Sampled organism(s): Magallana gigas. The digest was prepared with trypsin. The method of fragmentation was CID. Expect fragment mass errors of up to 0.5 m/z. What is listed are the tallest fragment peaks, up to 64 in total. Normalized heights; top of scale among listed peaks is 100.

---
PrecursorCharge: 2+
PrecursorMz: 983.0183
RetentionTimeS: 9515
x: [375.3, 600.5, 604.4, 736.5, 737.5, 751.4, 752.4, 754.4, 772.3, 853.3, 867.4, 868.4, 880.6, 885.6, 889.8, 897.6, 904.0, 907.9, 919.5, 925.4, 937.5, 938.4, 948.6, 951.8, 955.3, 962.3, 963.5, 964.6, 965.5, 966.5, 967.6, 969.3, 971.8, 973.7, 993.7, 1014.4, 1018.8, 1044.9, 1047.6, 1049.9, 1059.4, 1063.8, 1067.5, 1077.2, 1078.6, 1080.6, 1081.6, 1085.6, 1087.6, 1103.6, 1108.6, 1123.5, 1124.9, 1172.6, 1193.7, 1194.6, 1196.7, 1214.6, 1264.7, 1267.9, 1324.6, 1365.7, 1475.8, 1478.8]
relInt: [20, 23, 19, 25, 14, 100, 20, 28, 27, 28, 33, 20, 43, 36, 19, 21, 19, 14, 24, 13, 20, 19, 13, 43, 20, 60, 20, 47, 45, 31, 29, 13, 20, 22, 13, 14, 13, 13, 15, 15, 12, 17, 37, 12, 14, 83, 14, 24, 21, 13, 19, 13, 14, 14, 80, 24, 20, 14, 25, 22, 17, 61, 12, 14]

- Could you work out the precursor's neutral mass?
  Mass (neutral) 1964.022 Da, computed as (m/z − 1.00728) × 2.

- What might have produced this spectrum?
  1) SALSQITALVTEFNDSIR (99%)

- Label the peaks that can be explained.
  375.3 -> y3 | 604.4 -> y5 | 751.4 -> y6 | 880.6 -> y7 | 1080.6 -> y9 | 1193.7 -> y10 | 1264.7 -> y11 | 1365.7 -> y12 | 1478.8 -> y13 | 904.0 -> y16++ | 600.5 -> b6 | 772.3 -> b8 | 885.6 -> b9 | 1085.6 -> b11 | 1214.6 -> b12 | 1475.8 -> b14 | 964.6 -> y8-NH3 | 1196.7 -> b12-H2O | 752.4 -> y6 isotope | 1081.6 -> y9 isotope | 1194.6 -> y10 isotope

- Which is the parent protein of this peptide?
  FERM, RhoGEF and pleckstrin domain-containing protein 2 (A0A8W8IER1), residues 373 to 390 (other genes whose proteins hold it: 1).

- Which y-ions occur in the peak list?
  y3, y5, y6, y7, y9, y10, y11, y12, y13 and y16.

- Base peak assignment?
  It is y6 at m/z 751.4: the last 6 residues (FNDSIR), charge 1+.